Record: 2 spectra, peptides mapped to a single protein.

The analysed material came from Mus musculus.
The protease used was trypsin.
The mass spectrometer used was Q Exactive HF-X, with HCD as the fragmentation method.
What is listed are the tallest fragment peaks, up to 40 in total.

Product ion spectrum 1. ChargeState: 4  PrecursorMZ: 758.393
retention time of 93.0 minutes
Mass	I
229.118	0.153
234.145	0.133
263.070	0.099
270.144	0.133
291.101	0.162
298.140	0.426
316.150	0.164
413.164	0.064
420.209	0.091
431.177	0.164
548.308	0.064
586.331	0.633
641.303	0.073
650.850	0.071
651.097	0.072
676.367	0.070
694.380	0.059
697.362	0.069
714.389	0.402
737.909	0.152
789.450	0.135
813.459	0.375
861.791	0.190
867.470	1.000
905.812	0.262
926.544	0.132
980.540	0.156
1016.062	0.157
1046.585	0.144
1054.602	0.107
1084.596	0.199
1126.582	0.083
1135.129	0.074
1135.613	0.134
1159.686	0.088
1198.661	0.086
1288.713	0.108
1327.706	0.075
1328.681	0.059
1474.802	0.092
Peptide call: DSLDPSFTHAMQLLSVEIEKIQKGESK
Probability: 99%
Marked peaks: y23+++ at 867.470 | b3-H2O at 298.140 | y24+++ at 905.812 | y19++ at 1084.596 | b3 at 316.150 | b4 at 431.177 | y18++ at 1016.062 | y17++ at 980.540 | internal LD at 229.118 | y13++ at 737.909 | y9 at 1046.585 | y7 at 789.450 | y2 at 234.145 | y11 at 1288.713 | y13 at 1474.802 | y4 at 420.209 | y10 at 1159.686 | y20-NH3++ at 1126.582 | y20++ at 1135.129 | internal PSFTHA at 641.303 | y6 at 676.367 | b4-H2O at 413.164 | y5 at 548.308 | y12++ at 694.380

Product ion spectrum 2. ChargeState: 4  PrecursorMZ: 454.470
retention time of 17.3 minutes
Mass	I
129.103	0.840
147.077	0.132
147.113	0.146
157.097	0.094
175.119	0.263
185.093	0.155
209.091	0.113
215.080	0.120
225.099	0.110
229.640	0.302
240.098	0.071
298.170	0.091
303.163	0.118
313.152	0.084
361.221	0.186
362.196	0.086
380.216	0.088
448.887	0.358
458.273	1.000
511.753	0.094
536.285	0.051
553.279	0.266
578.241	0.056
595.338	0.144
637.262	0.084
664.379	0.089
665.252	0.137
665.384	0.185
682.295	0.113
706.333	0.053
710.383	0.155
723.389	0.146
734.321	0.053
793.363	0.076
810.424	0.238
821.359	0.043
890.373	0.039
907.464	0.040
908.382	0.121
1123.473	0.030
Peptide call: SSGRSCSKDPSGAHPSVR
Probability: 99%
Marked peaks: y4 at 458.273 | y4++ at 229.640 | y1 at 175.119 | y8 at 810.424 | y3 at 361.221 | internal PS at 185.093 | y7 at 723.389 | y5 at 595.338 | a2 at 147.077 | b9 at 908.382 | y9+++ at 303.163 | internal PS-CO at 157.097 | y10++ at 511.753 | y5++ at 298.170 | y7++ at 362.196 | internal PSGA at 313.152 | b8 at 793.363 | b6 at 578.241 | y9 at 907.464 | b9-H2O at 890.373

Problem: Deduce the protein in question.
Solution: KH domain-containing, RNA-binding, signal transduction-associated protein 1 (Khdrbs1, Q60749).

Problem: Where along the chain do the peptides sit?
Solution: SSGRSCSKDPSGAHPSVR (14-31), DSLDPSFTHAMQLLSVEIEKIQKGESK (112-138).

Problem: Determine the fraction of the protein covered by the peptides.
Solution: Coverage = 45/443 residues = 10%.